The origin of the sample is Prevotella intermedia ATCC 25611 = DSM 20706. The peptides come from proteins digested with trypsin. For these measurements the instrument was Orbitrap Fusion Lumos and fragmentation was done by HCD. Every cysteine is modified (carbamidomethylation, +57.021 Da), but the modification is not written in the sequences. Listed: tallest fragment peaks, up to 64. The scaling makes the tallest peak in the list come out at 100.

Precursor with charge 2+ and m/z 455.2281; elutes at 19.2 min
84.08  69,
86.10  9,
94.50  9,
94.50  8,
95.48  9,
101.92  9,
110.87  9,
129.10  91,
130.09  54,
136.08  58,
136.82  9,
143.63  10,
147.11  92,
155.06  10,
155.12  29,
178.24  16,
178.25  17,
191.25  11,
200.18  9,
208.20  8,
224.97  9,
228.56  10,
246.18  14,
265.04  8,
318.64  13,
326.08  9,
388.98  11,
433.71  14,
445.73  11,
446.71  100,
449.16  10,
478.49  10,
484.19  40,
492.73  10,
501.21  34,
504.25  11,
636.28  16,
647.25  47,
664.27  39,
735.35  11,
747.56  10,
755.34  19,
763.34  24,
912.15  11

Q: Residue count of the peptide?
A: It has 7 residues.

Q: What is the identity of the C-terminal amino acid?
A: Lysine, written K.

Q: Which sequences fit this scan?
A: [+26.0157]-KGECYVK (0.90)

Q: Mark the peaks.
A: 147.11 = y1 +K, 246.18 = y2 +V, 755.34 = y6, 155.12 = b1 +[+26.0157]-K, 501.21 = b4 +GEC, 664.27 = b5 +Y, 763.34 = b6 +V, 129.10 = y1-H2O, 130.09 = y1-NH3, 484.19 = b4-NH3, 647.25 = b5-NH3, 636.28 = a5, 735.35 = a6, 446.71 = p-NH3 2+, 84.08 = imm(K-NH3), 136.08 = imm(Y)

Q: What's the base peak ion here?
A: What appears at m/z 446.71 is p-NH3 2+, namely the whole peptide after loss of ammonia.